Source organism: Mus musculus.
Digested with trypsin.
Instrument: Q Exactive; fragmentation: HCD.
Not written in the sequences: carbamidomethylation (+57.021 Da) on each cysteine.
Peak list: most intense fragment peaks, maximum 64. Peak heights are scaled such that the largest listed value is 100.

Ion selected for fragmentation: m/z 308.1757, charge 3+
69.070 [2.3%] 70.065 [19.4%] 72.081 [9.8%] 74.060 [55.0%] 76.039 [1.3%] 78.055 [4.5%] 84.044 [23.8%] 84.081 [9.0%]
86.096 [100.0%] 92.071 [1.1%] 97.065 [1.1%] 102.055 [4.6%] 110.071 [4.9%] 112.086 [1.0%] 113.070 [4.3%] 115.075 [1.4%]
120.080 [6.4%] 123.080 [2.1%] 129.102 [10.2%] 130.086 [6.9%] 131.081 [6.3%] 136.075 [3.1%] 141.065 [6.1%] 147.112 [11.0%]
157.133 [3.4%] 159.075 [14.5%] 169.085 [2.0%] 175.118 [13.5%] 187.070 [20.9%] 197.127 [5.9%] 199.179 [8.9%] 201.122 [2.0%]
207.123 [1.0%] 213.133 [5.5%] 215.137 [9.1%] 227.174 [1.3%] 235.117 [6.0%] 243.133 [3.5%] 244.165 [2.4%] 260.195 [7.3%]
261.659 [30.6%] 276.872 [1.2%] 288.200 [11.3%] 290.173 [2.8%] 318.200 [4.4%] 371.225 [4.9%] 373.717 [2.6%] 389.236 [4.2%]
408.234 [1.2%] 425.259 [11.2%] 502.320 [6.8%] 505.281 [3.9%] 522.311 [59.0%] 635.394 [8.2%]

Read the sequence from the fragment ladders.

The precursor at m/z 308.1757, charge 3+, has a neutral mass of 921.505 Da.

y fragments, read from the C-terminus, starting with one water and one proton (19.018):
y1 175.118: +156.100 = R
y2 288.200: +113.082 = L/I
y3 425.259: +137.059 = H
y4 522.311: +97.052 = P
y5 635.394: +113.083 = L/I
Last y -> MH+ (whole peptide): 287.12 = a gap that fits T + W (order open)

From these steps alone: [287.12]LPHLR. Mass does not tell L from I, so L stands for either.

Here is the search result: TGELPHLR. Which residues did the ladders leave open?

TGE weighs 287.112, for the gap of 287.12.
Peptide mass: 921.503 Da (calculated).

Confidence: 0.99
Matched peaks: y1 = 175.12, y2 = 288.20, y3 = 425.26, y3 2+ = 213.13, y4 = 522.31, y4 2+ = 261.66, y5 = 635.39, y5 2+ = 318.20, b2 = 159.08, y3-NH3 = 408.23, y4-NH3 = 505.28, y6-H2O 2+ = 373.72, b2-H2O = 141.07, a1 = 74.06, a2 = 131.08, internal GE = 187.07, internal PH-CO = 207.12, internal EL-CO = 215.14, internal PH = 235.12, internal EL = 243.13, imm(P) = 70.07, imm(E-H2O) = 84.04, imm(L/I) = 86.10, imm(E) = 102.06, imm(H) = 110.07, imm(R-NH3) = 112.09